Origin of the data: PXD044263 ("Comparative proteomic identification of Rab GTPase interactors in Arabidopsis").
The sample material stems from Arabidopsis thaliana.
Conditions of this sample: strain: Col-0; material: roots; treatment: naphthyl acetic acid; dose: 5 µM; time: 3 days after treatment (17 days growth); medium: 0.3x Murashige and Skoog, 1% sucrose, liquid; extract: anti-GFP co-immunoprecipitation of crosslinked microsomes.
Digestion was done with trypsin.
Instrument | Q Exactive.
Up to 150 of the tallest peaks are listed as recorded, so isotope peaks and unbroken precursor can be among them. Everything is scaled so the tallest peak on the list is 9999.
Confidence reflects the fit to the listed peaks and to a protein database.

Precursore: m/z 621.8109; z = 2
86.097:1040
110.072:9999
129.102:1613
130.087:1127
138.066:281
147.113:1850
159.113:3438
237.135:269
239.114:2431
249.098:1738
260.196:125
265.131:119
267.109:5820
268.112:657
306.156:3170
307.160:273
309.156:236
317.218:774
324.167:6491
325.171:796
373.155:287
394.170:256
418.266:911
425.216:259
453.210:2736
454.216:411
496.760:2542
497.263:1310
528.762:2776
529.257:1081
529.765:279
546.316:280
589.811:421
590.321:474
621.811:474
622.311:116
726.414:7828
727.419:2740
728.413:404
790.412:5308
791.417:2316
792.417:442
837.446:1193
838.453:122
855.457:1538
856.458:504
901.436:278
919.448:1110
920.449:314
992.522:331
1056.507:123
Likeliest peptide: SVHEPM(ox)QTGLK 99%
Modifications: oxidation on M6
Calculated mass: 1241.6074 Da
Precursor error: -0.1 ppm
Matched intensity: 94%
Bond coverage: 7 of 10
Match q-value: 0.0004
Ion assignments: 86.097 [imm. L/I], 110.072 [imm. H], 129.102 [y1-18], 130.087 [y1-17], 147.113 [y1], 159.113 [a2], 237.135 [VH internal], 239.114 [HE-28 internal], 249.098 [HE-18 internal], 260.196 [y2], 267.109 [HE internal], 268.112 [HE internal isotope], 306.156 [b3-18], 307.160 [b3-18 isotope], 317.218 [y3], 324.167 [b3], 325.171 [b3 isotope], 373.155 [PM(ox)Q internal], 418.266 [y4], 425.216 [a4], 453.210 [b4], 454.216 [b4 isotope], 496.760 [y9-64^2+], 497.263 [y9-64^2+ isotope], 528.762 [y9^2+], 589.811 [p-64^2+], 621.811 [p^2+], 622.311 [p^2+ isotope], 726.414 [y7-64], 727.419 [y7-64 isotope], 790.412 [y7], 791.417 [y7 isotope], 792.417 [y7 2nd isotope], 855.457 [y8-64], 856.458 [y8-64 isotope], 901.436 [y8-18], 919.448 [y8], 920.449 [y8 isotope], 1056.507 [y9]